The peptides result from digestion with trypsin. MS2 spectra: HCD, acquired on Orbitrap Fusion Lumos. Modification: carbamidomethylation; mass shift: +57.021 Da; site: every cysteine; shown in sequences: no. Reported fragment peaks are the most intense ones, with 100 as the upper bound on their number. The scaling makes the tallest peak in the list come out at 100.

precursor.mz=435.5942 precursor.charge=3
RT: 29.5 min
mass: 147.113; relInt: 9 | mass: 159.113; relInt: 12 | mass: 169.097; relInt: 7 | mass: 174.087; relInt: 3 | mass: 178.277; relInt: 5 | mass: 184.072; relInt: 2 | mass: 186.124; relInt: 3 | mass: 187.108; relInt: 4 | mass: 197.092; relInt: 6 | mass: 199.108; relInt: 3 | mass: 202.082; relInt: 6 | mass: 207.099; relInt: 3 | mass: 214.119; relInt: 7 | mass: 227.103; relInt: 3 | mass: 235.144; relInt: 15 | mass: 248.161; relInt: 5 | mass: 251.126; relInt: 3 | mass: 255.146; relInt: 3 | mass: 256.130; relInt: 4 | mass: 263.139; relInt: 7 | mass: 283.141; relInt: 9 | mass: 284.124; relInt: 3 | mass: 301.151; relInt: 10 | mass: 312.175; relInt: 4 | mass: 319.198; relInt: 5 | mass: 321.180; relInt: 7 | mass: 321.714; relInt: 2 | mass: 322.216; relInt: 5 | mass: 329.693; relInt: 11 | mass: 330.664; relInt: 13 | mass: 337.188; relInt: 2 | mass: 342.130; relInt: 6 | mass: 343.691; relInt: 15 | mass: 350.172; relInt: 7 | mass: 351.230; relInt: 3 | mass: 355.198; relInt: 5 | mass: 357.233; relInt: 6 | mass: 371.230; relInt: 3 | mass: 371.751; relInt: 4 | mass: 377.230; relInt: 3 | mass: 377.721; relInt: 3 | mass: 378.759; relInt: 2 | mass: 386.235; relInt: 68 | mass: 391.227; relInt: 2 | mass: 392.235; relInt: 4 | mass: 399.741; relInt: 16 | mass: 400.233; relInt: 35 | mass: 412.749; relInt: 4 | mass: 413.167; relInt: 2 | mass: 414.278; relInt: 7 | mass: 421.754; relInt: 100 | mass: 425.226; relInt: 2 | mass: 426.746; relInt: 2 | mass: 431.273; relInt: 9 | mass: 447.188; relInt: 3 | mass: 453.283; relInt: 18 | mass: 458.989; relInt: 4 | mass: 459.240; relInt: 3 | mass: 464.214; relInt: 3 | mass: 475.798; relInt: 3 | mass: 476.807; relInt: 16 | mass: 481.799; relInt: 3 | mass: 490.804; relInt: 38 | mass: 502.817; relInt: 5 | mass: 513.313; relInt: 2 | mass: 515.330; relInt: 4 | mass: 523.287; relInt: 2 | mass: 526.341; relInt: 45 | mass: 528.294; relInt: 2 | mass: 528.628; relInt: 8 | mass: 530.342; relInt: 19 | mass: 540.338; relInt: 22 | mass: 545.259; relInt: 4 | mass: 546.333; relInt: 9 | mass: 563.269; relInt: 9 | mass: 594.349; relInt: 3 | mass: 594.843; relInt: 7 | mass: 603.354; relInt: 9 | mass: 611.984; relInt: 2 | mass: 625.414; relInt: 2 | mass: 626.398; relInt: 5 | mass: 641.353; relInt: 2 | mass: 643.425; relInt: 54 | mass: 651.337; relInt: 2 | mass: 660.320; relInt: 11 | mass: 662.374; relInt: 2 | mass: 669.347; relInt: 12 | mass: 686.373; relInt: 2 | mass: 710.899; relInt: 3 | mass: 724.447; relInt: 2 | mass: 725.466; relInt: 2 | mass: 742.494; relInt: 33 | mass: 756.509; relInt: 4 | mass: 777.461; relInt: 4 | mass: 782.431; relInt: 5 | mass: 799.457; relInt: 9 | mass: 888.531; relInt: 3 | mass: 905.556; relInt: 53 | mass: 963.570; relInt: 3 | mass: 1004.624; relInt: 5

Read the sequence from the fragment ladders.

For precursor m/z 435.5942 and charge 3+: neutral mass 1303.761 Da.

The y ions, taken from the C-terminus, build up from water plus a proton (19.018):
y1 147.113: +128.095 = K
y3 431.273: +284.160 = a gap (could be Q + R, in either order)
y4 530.342: +99.069 = V
y5 643.425: +113.083 = L/I
y6 742.494: +99.069 = V
y7 905.556: +163.062 = Y
y8 1004.624: +99.068 = V
Last y -> MH+ (whole peptide): 300.14 = residues not identified by this step

Reading from the N-terminal end, the b series starts at a proton (1.007):
b2 214.119: +213.112 = a gap (could be G + R, or N + V, in either order)
b3 301.151: +87.032 = S

These singly charged ions give only part of the sequence: [213.112 Da]SVYVLV[284.160 Da]K. Each L may be isoleucine.

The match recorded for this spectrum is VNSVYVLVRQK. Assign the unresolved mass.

213.112: VN, 213.111 by calculation
284.160: RQ, 284.160 by calculation
Whole peptide: calculated 1303.761 Da, measured 1303.761.

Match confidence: 0.99
Annotated peaks: 643.43 y5, 905.56 y7, 742.49 y6, 530.34 y4, 453.28 y7^2+, 301.15 b3, 431.27 y3, 546.33 y9^2+, 283.14 b3-H2O, 147.11 y1, 603.35 y10^2+, 214.12 b2, 594.84 y10-NH3^2+, 350.17 SVY internal, 197.09 b2-NH3, 502.82 y8^2+, 1004.62 y8, 626.40 y5-NH3, 322.22 y5^2+, 371.75 y6^2+, 284.12 b3-NH3, 186.12 a2, 888.53 y7-NH3, 464.21 NSVY internal, 594.35 y10-H2O^2+, 513.31 y4-NH3, 725.47 y6-NH3